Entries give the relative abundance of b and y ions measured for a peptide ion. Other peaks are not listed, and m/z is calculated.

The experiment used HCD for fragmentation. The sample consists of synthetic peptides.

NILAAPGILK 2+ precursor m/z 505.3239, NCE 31
{147.113, 3} (y1)
{228.134, 46} (b2)
{260.197, 7} (y2)
{264.181, 1} (y5 2+)
{299.700, 1} (y6 2+)
{341.218, 15} (b3)
{373.281, 2} (y3)
{391.760, 1} (y8 2+)
{412.255, 2} (b4)
{430.302, 2} (y4)
{483.293, 1} (b5)
{527.355, 70} (y5)
{598.392, 28} (y6)
{669.429, 53} (y7)
{782.513, 100} (y8)
{895.598, 1} (y9)

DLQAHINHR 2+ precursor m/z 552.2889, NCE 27
{175.119, 36} (y1)
{229.118, 29} (b2)
{312.178, 18} (y2)
{338.686, 26} (y5 2+)
{357.177, 48} (b3)
{374.204, 34} (y6 2+)
{426.221, 57} (y3)
{428.214, 21} (b4)
{438.233, 70} (y7 2+)
{494.775, 100} (y8 2+)
{539.305, 67} (y4)
{565.273, 39} (b5)
{676.364, 92} (y5)
{678.357, 23} (b6)
{747.401, 89} (y6)
{792.400, 11} (b7)
{875.459, 23} (y7)
{929.459, 17} (b8)

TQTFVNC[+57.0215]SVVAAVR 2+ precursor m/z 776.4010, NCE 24
{175.119, 9} (y1)
{230.114, 59} (b2)
{274.187, 9} (y2)
{331.161, 26} (b3)
{345.224, 14} (y3)
{416.262, 23} (y4)
{431.234, 3} (y8 2+)
{478.230, 14} (b4)
{488.256, 1} (y9 2+)
{515.330, 19} (y5)
{537.790, 4} (y10 2+)
{577.298, 15} (b5)
{611.324, 3} (y11 2+)
{614.398, 7} (y6)
{661.848, 17} (y12 2+)
{691.341, 4} (b6)
{701.430, 22} (y7)
{725.877, 2} (y13 2+)
{851.372, 3} (b7)
{861.461, 28} (y8)
{938.404, 1} (b8)
{975.504, 100} (y9)
{1037.472, 2} (b9)
{1074.572, 52} (y10)
{1136.541, 2} (b10)
{1207.578, 2} (b11)
{1221.641, 38} (y11)
{1278.615, 2} (b12)
{1322.688, 59} (y12)
{1377.683, 2} (b13)

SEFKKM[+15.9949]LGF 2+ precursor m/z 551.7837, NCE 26
{166.086, 10} (y1)
{217.082, 50} (b2)
{223.108, 12} (y2)
{336.192, 5} (y3)
{364.150, 9} (b3)
{370.212, 2} (y6 2+)
{440.733, 16} (b7 2+)
{443.746, 100} (y7 2+)
{469.244, 19} (b8 2+)
{483.227, 4} (y4)
{508.268, 9} (y8 2+)
{611.322, 22} (y5)
{620.340, 5} (b5)
{739.417, 19} (y6)
{767.376, 8} (b6)
{880.460, 6} (b7)
{886.486, 34} (y7)
{937.481, 3} (b8)

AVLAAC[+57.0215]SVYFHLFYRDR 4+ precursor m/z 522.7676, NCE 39
{171.113, 54} (b2)
{175.119, 88} (y1)
{284.197, 12} (b3)
{290.146, 9} (y2)
{336.179, 4} (y7 3+)
{503.764, 22} (y7 2+)
{577.299, 44} (y8 2+)
{609.310, 4} (y4)
{658.830, 72} (y9 2+)
{708.365, 45} (y10 2+)
{751.881, 100} (y11 2+)
{756.379, 6} (y5)
{831.896, 60} (y12 2+)
{867.414, 52} (y13 2+)
{869.463, 7} (y6)
{902.933, 31} (y14 2+)
{1006.522, 4} (y7)
{1153.590, 4} (y8)
{1316.653, 4} (y9)

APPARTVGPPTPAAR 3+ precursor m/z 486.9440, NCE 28
{169.097, 7} (b2)
{175.119, 2} (y1)
{207.627, 1} (y4 2+)
{246.156, 1} (y2)
{355.203, 1} (y7 2+)
{375.716, 1} (b8 2+)
{414.246, 3} (y4)
{424.243, 1} (b9 2+)
{515.294, 1} (y5)
{561.823, 1} (y11 2+)
{594.336, 1} (b6)
{597.341, 2} (y12 2+)
{612.346, 6} (y6)
{645.867, 100} (y13 2+)
{693.404, 1} (b7)
{694.394, 3} (y14 2+)
{709.399, 1} (y7)
{750.426, 2} (b8)
{766.421, 1} (y8)